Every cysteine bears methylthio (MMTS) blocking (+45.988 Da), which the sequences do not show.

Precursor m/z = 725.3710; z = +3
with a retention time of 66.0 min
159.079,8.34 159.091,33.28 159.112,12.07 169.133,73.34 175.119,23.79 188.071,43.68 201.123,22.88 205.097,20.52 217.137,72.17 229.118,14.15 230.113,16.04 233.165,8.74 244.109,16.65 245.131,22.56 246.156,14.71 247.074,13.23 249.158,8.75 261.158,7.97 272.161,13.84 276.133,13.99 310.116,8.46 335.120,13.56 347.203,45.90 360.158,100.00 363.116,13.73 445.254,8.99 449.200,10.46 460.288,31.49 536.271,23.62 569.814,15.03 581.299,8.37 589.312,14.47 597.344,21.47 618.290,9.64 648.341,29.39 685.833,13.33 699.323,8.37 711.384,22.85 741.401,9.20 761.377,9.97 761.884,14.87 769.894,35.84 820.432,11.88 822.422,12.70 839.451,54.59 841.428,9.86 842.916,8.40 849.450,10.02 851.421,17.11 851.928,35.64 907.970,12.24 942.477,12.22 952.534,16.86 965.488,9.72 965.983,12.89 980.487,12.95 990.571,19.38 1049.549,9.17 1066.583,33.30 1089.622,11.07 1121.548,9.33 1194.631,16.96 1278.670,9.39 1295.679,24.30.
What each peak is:
m/z 159.091: imm(W)
m/z 175.119: y1+
m/z 201.123: internal DL-CO
m/z 217.137: a2+
m/z 229.118: internal DL
m/z 230.113: internal TQ
m/z 244.109: internal GW
m/z 245.131: b2+
m/z 246.156: y2+
m/z 247.074: internal MD
m/z 347.203: y3+
m/z 360.158: b3+
m/z 449.200: internal DLYG
m/z 460.288: y4+
m/z 589.312: y10-NH3++
m/z 597.344: y5+
m/z 618.290: b5-H2O+
m/z 648.341: y11++
m/z 711.384: y6+
m/z 761.377: y13-NH3++
m/z 761.884: y13-NH3++ isotope
m/z 769.894: y13++
m/z 822.422: y7-NH3+
m/z 839.451: y7+
m/z 842.916: y14-NH3++
m/z 851.421: y14++
m/z 907.970: y15++
m/z 952.534: y8+
m/z 965.488: y16++
m/z 965.983: y16++ isotope
m/z 1049.549: y9-NH3+
m/z 1066.583: y9+
m/z 1194.631: y10+
m/z 1295.679: y11+
Best match: LMDLYGWTQNIQNHITAR, 90%
Formula: C96H148N28O28S
Calculated monoisotopic mass: 2173.0739 Da
Mass error: +8.0 ppm
Explained intensity: 63%
Bonds covered: 15 of 17
Protein: Protein hu-li tai shao (LOC103507470, A0A3Q0IUT6)
Observed mass: 2173.091 Da
Residues the ladder does not order: L1-M2, G6-W7

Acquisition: Sample source (organism): Diaphorina citri. Enzyme used for proteolysis: trypsin. Data acquired on Q Exactive.